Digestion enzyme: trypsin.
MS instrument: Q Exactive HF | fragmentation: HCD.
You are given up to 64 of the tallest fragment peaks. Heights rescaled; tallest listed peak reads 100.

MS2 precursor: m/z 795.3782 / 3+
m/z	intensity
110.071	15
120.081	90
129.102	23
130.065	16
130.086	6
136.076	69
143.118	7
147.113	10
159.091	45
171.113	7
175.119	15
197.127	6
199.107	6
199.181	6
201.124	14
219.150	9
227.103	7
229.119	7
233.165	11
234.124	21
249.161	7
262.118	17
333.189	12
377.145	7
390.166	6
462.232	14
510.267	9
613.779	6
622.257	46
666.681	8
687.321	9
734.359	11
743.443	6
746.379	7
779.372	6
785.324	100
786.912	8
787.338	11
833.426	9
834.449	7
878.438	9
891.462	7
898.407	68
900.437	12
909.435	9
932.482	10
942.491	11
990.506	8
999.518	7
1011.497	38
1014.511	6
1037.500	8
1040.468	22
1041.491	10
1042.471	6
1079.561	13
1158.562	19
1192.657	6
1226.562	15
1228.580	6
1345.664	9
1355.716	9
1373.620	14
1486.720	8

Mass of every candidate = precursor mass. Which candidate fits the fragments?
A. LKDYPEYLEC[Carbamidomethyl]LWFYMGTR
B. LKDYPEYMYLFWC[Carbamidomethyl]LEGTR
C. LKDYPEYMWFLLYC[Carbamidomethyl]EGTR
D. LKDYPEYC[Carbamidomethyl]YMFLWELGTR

Select C (LKDYPEYMWFLLYC[Carbamidomethyl]EGTR).

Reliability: very high
Annotation: 785.32 (y6) | 120.08 (immonium F) | 136.08 (immonium Y) | 898.41 (y7) | 622.26 (y5) | 159.09 (immonium W) | 1011.50 (y8) | 1040.47 (b8) | 1158.56 (y9) | 1226.56 (b9) | 175.12 (y1) | 1373.62 (b10) | 462.23 (y4) | 333.19 (y3) | 687.32 (b10++) | 909.44 (b7) | 1486.72 (b11) | 227.10 (internal-PE) | 746.38 (b6) | 199.11 (internal-PE-CO) | 613.78 (b9++) | 390.17 (internal-YPE)